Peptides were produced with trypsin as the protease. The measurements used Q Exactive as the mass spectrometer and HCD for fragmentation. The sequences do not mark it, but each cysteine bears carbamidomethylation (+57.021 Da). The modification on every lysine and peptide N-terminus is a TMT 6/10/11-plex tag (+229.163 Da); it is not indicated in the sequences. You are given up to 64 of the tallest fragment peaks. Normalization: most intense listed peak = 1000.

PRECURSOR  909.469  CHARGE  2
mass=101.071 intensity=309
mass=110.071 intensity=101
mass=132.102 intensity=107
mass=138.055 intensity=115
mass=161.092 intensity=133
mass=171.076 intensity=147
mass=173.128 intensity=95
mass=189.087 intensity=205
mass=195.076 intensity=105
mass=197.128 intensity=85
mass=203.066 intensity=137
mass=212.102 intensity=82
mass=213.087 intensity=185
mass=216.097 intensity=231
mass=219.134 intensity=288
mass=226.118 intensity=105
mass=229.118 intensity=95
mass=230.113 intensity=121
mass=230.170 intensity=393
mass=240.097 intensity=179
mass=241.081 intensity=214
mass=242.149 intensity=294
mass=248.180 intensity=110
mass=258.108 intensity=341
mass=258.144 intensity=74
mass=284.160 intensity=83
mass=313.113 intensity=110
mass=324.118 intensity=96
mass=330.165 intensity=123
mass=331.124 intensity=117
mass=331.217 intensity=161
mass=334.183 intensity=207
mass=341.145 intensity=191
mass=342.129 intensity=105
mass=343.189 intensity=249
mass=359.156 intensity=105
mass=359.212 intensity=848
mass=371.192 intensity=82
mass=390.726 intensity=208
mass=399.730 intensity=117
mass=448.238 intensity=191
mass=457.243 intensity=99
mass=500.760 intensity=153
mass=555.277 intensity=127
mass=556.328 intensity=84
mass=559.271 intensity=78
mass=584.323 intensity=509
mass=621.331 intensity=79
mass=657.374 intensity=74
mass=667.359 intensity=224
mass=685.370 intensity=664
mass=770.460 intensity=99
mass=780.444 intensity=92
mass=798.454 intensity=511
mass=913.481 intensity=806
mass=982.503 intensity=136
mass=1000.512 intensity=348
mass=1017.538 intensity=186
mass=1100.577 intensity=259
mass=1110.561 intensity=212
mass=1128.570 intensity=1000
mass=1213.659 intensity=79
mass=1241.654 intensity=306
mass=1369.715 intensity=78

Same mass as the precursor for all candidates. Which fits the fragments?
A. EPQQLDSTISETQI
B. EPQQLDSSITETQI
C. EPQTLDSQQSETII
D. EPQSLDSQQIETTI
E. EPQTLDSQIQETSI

Final answer: E, EPQTLDSQIQETSI.

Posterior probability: 99%
Fragment annotation: y1 (132.102) | y2 (219.134) | b1 (359.212) | b3 (584.323) | b4 (685.370) | b5 (798.454) | b6 (913.481) | b7 (1000.512) | b8 (1128.570) | b9 (1241.654) | b10 (1369.715) | y5-H2O (559.271) | b4-H2O (667.359) | b5-H2O (780.444) | b7-H2O (982.503) | b8-H2O (1110.561) | a1 (331.217) | a3 (556.328) | a4 (657.374) | a5 (770.460) | a8 (1100.577) | a9 (1213.659) | internal TS-CO (161.092) | internal TS-H2O (171.076) | internal TS (189.087) | internal DS (203.066) | internal QT-H2O (212.102) | internal SQ (216.097) | internal PQ (226.118) | internal LD (229.118) | internal QT (230.113) | internal QE-H2O (240.097) | internal QI (242.149) | internal QE (258.108) | internal DSQ-H2O (313.113) | internal TLD (330.165) | internal DSQ (331.124) | internal QET-H2O (341.145) | internal QET (359.156) | internal IQE (371.192) | internal PQTLD (555.277) | imm Q (101.071) | cleaved tag (230.170)